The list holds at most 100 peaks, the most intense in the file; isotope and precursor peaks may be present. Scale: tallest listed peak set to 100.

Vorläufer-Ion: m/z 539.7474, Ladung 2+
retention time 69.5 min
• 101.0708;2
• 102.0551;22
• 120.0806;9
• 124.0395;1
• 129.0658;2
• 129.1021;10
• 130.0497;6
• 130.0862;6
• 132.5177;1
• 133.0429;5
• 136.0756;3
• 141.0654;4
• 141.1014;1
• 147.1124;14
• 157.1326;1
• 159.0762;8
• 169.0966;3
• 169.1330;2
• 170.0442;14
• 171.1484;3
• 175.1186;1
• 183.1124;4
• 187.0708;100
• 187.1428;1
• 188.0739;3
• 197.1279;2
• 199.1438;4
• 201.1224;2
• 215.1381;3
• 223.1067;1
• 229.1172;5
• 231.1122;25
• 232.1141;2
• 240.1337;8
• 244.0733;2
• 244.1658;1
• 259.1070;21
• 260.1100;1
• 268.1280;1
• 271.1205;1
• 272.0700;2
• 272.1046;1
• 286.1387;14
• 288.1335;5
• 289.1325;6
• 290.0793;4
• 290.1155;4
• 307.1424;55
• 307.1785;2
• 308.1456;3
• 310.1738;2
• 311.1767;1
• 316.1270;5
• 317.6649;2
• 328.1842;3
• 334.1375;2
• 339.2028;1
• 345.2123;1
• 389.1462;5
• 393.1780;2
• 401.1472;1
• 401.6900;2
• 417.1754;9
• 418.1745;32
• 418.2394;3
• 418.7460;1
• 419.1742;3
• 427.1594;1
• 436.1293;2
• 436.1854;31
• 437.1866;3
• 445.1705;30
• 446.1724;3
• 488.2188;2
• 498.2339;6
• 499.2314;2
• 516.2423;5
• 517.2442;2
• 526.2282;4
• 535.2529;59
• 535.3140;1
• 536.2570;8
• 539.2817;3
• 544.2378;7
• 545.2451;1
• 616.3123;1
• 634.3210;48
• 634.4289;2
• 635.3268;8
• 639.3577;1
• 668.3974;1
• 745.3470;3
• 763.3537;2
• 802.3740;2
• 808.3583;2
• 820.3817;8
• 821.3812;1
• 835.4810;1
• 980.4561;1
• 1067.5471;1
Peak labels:
internal GE: 187.0708
y4: 535.2529
y2: 307.1424
y5: 634.3210
y3-H2O: 418.1745
y3: 436.1854
b4: 445.1705
a2: 231.1122
imm(E): 102.0551
b2: 259.1070
internal GEV: 286.1387
y1: 147.1124
y1-H2O: 129.1021
imm(F): 120.0806
a4: 417.1754
y7: 820.3817
y4 iso1: 536.2570
internal GE-CO: 159.0762
y5 iso1: 635.3268
b5: 544.2378
y2-H2O: 289.1325
y1-NH3: 130.0862
a5: 516.2423
internal VEC[+57.0215]: 389.1462
internal EV: 229.1172
a3: 288.1335
b3: 316.1270
imm(C(cam)): 133.0429
internal EC[+57.0215]: 290.0793
internal VV: 199.1438
y2-NH3: 290.1155
b5-H2O: 526.2282
internal EVV: 328.1842
b4 iso1: 446.1724
y2 iso1: 308.1456
y3 iso1: 437.1866
y6-H2O: 745.3470
internal VV-CO: 171.1484
y3-H2O iso1: 419.1742
internal GE iso1: 188.0739
internal FGE: 334.1375
y7-H2O^2+: 401.6900
y5^2+: 317.6649
internal EV-CO: 201.1224
a2 iso1: 232.1141
y7-H2O: 802.3740
imm(Q): 101.0708
y4-H2O: 517.2442
internal EVV-H2O: 310.1738
internal VVEC[+57.0215]: 488.2188
internal EC[+57.0215]-H2O: 272.0700
y5-H2O: 616.3123
y7 iso1: 821.3812
b5 iso1: 545.2451
y4^2+: 268.1280
b4-H2O: 427.1594
b2 iso1: 260.1100
Candidate: [-17.0265]-QFGEVVEC[+57.0215]K, very high
Matched intensity: 86%
Backbone bonds with an ion: 7 of 8

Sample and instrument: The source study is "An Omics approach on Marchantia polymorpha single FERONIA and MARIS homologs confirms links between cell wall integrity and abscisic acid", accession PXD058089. Organism: Marchantia polymorpha. Conditions of this sample: run type: fraction series; material: thallus with rhizoids; pooled conditions: Tak-1, Tak-2, Mpfer-1, Mpmri-1; extract: strong cation exchange fractionation; fraction: SCX fraction 5. Cleavage enzyme: trypsin. Fragmentation: HCD; instrument: Q Exactive Plus.